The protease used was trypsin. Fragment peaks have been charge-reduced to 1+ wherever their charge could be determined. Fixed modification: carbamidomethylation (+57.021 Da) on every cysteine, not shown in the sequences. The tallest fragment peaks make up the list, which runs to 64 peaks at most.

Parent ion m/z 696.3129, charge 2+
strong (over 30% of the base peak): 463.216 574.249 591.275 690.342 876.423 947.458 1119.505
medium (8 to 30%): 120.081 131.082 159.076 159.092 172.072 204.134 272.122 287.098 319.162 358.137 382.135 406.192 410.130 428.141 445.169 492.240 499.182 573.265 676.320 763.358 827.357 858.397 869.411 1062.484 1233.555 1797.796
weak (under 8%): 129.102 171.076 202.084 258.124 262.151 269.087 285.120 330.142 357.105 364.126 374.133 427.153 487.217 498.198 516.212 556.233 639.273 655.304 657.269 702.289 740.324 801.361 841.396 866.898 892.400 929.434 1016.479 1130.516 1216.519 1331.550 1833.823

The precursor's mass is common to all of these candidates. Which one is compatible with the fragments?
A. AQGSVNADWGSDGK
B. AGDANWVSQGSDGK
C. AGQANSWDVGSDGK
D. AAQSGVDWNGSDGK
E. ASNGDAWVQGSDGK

Final answer: E, ASNGDAWVQGSDGK.

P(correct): 99%
Fragment annotation:
690.342  y7
876.423  y8
463.216  y5
947.458  y9
574.249  y6-NH3
591.275  y6
1119.505  y11
204.134  y2
1062.484  y10
573.265  y6-H2O
287.098  int. NGD
1233.555  y12
319.162  y3
428.141  b5-NH3
406.192  y4
159.076  b2
159.092  imm(W)
172.072  int. NG
499.182  b6-NH3
358.137  int. NGDA
445.169  b5
131.082  a2
801.361  b8
427.153  b5-H2O
258.124  int. AW
498.198  b6-H2O
202.084  int. SN
330.142  b4
374.133  int. SNGD
129.102  y1-H2O
516.212  b6
1216.519  y12-NH3
702.289  b7